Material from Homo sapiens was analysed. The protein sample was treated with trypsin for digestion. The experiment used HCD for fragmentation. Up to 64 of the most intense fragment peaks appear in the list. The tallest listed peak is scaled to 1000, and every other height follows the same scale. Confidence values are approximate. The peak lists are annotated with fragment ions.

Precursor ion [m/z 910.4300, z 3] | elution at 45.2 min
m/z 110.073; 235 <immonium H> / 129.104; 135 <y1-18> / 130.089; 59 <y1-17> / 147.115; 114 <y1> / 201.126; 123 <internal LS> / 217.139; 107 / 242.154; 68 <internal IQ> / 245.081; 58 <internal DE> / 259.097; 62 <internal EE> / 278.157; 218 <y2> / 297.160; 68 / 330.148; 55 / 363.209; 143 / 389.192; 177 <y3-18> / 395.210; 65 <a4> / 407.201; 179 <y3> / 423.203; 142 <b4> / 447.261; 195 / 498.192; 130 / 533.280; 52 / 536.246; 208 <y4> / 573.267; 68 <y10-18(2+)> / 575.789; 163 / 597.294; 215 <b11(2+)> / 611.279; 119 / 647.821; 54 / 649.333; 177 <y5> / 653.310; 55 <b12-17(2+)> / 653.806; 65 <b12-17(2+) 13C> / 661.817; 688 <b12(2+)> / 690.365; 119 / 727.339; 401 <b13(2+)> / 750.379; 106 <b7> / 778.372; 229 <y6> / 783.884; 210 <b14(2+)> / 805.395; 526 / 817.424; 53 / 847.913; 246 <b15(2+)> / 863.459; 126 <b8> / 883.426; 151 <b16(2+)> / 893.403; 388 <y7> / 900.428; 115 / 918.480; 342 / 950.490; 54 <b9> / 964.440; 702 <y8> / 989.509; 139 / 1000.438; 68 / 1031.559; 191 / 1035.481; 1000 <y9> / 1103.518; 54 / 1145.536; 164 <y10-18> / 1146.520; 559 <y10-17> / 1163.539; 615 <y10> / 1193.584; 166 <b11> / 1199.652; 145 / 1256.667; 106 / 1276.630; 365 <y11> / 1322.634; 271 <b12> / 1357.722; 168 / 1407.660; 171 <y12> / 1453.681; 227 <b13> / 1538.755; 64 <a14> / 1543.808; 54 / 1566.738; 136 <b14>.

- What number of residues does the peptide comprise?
  Peptide length = 24 residues.

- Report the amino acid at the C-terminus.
  The residue is lysine (K).

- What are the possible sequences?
  GDIHGRNLSNEEMIQAADELEEMK
Probability correct: 99%
Other contenders: -

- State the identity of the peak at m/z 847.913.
  The peak at m/z 847.913 is the ion b15(2+), which here means the first 15 residues (GDIHGRNLSNEEMIQ), charge 2+.

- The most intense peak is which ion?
  The peak at m/z 1035.481 is assigned to y9, which represents the last 9 residues (AADELEEMK), charge 1+.

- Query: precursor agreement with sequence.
  Theoretical m/z 910.4217; mass error +9.1 ppm.

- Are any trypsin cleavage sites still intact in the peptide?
  Yes; the enzyme missed 1, after R6.